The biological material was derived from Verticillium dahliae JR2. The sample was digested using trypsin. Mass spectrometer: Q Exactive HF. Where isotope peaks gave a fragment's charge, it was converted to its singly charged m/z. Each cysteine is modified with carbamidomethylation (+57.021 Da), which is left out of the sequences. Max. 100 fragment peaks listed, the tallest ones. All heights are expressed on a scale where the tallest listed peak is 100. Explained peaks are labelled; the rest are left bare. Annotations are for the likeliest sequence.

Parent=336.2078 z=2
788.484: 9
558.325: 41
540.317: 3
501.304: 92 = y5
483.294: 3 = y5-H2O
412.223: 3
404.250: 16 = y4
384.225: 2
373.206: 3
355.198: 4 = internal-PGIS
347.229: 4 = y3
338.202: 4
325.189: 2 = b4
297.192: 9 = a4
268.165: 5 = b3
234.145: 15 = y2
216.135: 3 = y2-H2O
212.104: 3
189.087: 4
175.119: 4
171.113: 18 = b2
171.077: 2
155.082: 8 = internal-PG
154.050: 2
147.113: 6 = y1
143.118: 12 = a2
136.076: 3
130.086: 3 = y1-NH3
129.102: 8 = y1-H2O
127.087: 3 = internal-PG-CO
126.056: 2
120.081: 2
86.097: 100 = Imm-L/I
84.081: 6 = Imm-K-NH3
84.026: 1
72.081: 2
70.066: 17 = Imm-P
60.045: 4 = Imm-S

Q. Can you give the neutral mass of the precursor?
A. Mass (neutral) 670.401 Da, computed as (m/z − 1.00728) × 2.

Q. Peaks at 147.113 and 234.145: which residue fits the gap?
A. Here the gap is 87.032, a match for serine (S) with its residue mass of 87.032.

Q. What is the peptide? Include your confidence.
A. GLPGISK
Chance of being right: 95%